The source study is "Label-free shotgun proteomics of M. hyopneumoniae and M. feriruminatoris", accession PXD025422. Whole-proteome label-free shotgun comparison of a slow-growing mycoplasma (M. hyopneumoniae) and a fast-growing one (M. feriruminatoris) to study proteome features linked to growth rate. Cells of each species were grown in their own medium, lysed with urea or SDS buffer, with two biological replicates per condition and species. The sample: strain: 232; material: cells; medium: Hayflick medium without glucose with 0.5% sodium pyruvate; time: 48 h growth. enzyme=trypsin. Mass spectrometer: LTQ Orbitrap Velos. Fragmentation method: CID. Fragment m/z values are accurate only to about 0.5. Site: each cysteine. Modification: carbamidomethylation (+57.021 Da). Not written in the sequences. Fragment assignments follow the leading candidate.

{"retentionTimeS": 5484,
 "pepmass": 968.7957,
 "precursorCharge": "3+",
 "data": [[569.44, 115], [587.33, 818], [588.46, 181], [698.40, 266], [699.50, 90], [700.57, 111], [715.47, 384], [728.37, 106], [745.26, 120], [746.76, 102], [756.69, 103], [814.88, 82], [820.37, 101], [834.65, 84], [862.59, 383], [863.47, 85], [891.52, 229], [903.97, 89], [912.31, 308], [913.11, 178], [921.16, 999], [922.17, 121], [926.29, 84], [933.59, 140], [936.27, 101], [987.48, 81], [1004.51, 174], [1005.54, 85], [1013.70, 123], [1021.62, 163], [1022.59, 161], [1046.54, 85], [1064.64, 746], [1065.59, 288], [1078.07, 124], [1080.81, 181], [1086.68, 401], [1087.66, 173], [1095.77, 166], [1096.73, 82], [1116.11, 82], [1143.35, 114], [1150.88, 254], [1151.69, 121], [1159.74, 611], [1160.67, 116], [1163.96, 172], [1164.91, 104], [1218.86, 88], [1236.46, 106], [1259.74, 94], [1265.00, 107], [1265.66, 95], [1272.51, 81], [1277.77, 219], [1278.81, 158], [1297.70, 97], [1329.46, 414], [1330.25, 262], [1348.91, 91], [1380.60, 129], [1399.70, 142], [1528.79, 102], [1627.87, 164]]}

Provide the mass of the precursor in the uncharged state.
With 1.00728 as the proton mass, (m/z − 1.00728) × 3 = 2903.365 Da.

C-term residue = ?
That is lysine (K).

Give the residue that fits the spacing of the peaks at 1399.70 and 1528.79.
Peak-to-peak difference 129.09; matches glutamate (E), residue mass 129.04.

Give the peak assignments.
y(5) = 587.33 | y(6) = 715.47 | y(7) = 862.59 | y(9) = 1064.64 | y(11) = 1277.77 | y(18)^2+ = 1080.81 | y(19)^2+ = 1116.11 | b(9) = 1021.62 | b(12) = 1399.70 | b(12)^2+ = 700.57 | b(13) = 1528.79 | b(14) = 1627.87 | b(16)^2+ = 921.16 | b(19)^2+ = 1095.77 | b(20)^2+ = 1159.74 | b(22)^2+ = 1265.00 | b(23)^2+ = 1329.46 | y(5)-H2O = 569.44 | y(11)-H2O = 1259.74 | b(7)-NH3 = 728.37 | b(8)-NH3 = 891.52 | b(16)-H2O^2+ = 912.31 | b(19)-H2O^2+ = 1086.68 | b(20)-H2O^2+ = 1150.88 | y(5) isotope = 588.46 | y(7) isotope = 863.47 | y(9) isotope = 1065.59 | y(11) isotope = 1278.81

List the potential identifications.
1. VMNNTNAYLTNYEVNVDSFQPLETK | 0.99